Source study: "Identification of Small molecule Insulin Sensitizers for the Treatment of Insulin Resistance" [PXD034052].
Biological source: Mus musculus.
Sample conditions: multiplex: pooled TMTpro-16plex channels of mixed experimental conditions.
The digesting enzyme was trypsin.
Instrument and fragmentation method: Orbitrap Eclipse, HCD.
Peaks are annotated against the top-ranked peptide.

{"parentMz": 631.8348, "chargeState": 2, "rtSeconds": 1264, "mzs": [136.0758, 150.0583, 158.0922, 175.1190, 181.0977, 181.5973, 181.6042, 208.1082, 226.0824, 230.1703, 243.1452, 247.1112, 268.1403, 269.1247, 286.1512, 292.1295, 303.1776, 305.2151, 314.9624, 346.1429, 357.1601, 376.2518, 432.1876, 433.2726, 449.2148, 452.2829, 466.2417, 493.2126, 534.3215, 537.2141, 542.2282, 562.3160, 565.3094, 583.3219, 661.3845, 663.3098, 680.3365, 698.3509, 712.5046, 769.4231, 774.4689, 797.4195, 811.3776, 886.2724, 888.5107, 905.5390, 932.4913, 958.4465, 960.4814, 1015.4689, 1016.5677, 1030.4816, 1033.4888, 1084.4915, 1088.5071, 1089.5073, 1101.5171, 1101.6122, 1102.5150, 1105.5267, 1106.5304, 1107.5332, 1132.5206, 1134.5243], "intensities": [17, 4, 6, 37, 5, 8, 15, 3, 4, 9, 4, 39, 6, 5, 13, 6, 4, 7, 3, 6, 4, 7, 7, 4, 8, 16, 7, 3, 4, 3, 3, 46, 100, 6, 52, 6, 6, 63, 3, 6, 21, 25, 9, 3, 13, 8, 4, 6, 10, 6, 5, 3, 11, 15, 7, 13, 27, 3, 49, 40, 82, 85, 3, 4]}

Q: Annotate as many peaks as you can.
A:
565.3094 → y4
698.3509 → b3
175.1190 → y1
797.4195 → b4
136.0758 → Imm-Y
452.2829 → b1
286.1512 → y2-NH3
960.4814 → b5
811.3776 → y6
449.2148 → y3-NH3
466.2417 → y3
305.2151 → cleaved tag
583.3219 → b2
158.0922 → y1-NH3
346.1429 → int(MDV)
680.3365 → y5
663.3098 → y5-NH3
769.4231 → a4
303.1776 → y2
932.4913 → a5

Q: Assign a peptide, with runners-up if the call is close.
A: [+304.2071]-FMDVYQR
Confidence in the match: strong, 90%